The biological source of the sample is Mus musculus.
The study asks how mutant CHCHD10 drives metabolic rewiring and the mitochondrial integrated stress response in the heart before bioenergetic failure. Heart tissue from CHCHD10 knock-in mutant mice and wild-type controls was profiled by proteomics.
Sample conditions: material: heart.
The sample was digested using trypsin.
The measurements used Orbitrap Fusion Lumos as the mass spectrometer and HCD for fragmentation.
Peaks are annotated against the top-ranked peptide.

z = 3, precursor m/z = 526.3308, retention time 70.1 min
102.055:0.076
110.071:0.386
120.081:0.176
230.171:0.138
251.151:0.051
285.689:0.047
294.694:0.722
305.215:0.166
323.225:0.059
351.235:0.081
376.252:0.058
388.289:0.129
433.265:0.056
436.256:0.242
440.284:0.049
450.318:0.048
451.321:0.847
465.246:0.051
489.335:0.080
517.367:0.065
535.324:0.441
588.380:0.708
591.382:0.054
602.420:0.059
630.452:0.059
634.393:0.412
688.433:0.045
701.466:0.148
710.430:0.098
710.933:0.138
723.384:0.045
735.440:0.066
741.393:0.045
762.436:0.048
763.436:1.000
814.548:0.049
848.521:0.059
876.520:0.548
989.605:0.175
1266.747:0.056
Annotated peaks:
102.055 immonium E
110.071 immonium H
251.151 int(LH)
294.694 y2^2
305.215 tag ion
351.235 y3^2
436.256 b1
451.321 y1
535.324 b2
588.380 y2
634.393 b3
701.466 y3
735.440 a4
763.436 b4
814.548 y4
848.521 a5
876.520 b5
989.605 b6
Likeliest peptide: (+304.21)-MVVELLHK(+304.21)
Confidence: 0.99
PTMs: a TMTpro tag on the N-terminus and a TMTpro tag on K8; Formula: C60[13C]14H127N13[15N]4O17S; Precursor error: +2.4 ppm; Measured neutral mass: 1575.971 Da